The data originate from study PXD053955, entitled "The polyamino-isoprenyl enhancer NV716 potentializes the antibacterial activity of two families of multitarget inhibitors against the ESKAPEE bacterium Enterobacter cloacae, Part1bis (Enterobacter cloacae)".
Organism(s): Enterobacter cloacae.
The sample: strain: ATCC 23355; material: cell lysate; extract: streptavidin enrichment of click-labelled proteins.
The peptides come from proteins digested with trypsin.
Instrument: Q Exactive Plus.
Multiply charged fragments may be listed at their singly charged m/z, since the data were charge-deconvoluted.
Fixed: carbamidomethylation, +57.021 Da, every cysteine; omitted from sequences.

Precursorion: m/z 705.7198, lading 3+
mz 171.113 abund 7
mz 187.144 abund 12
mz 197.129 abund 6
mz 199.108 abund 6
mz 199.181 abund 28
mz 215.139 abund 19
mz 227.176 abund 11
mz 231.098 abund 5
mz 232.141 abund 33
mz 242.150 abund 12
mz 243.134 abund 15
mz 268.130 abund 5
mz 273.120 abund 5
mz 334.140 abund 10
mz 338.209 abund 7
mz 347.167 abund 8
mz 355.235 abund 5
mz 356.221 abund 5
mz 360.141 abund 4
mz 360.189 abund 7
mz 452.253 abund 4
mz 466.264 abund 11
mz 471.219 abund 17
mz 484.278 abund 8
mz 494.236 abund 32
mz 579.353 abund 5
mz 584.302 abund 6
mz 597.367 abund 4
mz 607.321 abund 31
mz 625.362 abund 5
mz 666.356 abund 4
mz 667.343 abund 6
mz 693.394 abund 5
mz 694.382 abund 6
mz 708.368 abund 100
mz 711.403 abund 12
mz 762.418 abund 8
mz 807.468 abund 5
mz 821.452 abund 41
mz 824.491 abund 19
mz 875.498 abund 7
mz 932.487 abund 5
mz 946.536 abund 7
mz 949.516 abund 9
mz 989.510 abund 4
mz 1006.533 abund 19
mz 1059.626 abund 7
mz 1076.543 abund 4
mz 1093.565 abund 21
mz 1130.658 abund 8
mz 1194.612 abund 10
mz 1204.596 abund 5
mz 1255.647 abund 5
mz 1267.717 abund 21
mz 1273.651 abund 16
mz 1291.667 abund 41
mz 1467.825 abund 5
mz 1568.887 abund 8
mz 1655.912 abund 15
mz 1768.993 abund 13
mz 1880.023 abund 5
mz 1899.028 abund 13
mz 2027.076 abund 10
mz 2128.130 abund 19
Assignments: y2 +GR 232.141 | y3 +D 347.167 | y4 +F 494.236 | y5 +L 607.321 | y6 +T 708.368 | y7 +I 821.452 | y8 +Q 949.516 | y9 +G 1006.533 | y10 +S 1093.565 | y11 +T 1194.612 | y12 +P 1291.667 | b2 +EL 243.134 | b3 +L 356.221 | b4 +Q 484.278 | b5 +L 597.367 | b7 +GG 711.403 | b8 +L 824.491 | b17 1768.993 | y8-NH3 932.487 | y9-NH3 989.510 | y10-NH3 1076.543 | y12-H2O 1273.651 | b3-H2O 338.209 | b4-H2O 466.264 | b5-H2O 579.353 | b7-H2O 693.394 | b7-NH3 694.382 | b8-NH3 807.468 | a2 215.139 | int LG 171.113 | int PT 199.108 | int LL-CO 199.181 | int LL 227.176 | int LQ 242.150 | int SGQ 273.120 | int LLQ 355.235 | int PTSGQ 471.219 | int PTSGQI 584.302
Possible sequences:
1) ELLQLGGLPTSGQITLFDGR - secure
Explained intensity: 74%; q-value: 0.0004; Neutral mass: 2114.138 Da; Order not fixed by the main ion series: E1-L2, G19-R20